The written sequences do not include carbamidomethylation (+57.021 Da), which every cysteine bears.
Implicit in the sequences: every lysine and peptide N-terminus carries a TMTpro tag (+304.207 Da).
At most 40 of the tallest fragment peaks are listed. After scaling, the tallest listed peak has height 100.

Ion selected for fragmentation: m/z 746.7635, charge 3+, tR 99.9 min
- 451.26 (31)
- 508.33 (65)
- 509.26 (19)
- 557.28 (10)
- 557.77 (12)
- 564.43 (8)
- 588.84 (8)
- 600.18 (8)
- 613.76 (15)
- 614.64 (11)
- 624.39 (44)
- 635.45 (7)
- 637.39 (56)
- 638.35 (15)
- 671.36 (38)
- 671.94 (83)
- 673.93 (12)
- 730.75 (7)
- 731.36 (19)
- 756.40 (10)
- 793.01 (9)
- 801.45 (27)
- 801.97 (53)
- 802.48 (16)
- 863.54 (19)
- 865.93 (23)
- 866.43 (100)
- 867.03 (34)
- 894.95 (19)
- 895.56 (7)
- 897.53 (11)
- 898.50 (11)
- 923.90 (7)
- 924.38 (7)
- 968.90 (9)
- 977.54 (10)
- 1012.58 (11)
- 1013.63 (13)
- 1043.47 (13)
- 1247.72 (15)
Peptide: LNHSPLFLDFLEGK
Confidence: firm, 99%
Lower-ranked matches: none
Mods: only the fixed ones
Molecular formula: C93[13C]14H166N20[15N]4O27
Calculated monoisotopic mass: 2237.2705 Da
Precursor mass error: -0.8 ppm
Explained intensity: 48%
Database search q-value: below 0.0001
Matched peaks:
* 451.26 = y1
* 508.33 = y2
* 509.26 = y2 M+1
* 557.77 = b7++
* 613.76 = b8++
* 637.39 = y3
* 638.35 = y3 M+1
* 671.36 = b9++
* 756.40 = b4
* 801.45 = b11++
* 866.43 = b12++
* 894.95 = b13++
* 897.53 = y5
* 1012.58 = y6

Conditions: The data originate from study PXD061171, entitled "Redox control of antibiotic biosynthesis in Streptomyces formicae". The sample under study is from Streptomyces formicae. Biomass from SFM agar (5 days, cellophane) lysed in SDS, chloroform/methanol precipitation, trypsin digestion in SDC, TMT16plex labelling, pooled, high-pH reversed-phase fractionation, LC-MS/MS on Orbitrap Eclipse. Experimental condition: material: whole-cell biomass; medium: SFM agar; time: 5 days growth. The proteins underwent trypsin digestion. Note that the data were acquired on Orbitrap Eclipse with CID fragmentation. Fragment tolerance: 0.5 m/z.